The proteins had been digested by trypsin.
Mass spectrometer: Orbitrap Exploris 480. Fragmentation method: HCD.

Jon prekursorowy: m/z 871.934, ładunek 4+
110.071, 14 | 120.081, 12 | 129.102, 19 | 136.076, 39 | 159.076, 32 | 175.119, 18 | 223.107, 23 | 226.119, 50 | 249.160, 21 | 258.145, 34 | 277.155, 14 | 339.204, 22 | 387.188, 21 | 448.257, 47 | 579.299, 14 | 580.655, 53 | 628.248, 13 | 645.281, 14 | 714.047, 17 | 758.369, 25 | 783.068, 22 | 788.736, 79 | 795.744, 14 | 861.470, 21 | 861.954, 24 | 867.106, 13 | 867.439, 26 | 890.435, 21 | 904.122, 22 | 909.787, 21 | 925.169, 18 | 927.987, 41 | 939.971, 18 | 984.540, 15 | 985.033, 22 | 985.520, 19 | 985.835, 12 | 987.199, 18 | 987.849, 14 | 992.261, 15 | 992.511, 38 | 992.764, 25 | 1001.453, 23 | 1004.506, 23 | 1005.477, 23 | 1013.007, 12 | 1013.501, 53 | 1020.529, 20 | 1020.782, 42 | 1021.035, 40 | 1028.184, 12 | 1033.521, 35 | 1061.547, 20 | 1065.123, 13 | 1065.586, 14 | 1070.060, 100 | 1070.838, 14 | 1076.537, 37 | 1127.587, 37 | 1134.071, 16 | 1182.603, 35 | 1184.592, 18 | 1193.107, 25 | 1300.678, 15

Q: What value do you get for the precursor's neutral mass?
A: Neutral mass: 3483.707 Da; formula: (m/z − 1.00728) × 4.

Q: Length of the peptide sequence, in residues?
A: It has 31 residues.

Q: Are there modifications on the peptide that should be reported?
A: No, none.

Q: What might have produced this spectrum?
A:
1) TGVESGNIQDVMDGNLDPFIEAMLRGHKRER, probability 99%

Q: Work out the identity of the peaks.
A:
mz,ion
175.12,y1
580.66,y14+++
927.99,y15++
984.54,y16++
1070.06,y18++
1127.59,y19++
1193.11,y20++
795.74,y20+++
867.11,y22+++
909.79,y23+++
1004.51,y26+++
1033.52,y27+++
1076.54,y28+++
159.08,b2
258.15,b3
387.19,b4
645.28,b7
758.37,b8
1001.45,b10
861.47,y14-H2O++
861.95,y14-NH3++
1061.55,y18-NH3++
1184.59,y20-NH3++
628.25,b7-NH3
867.44,prec-H2O++++
110.07,imm. H
120.08,imm. F

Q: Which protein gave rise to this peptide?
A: Peptide chain release factor 2 (prfB, B2UMD9), residues 299 to 329.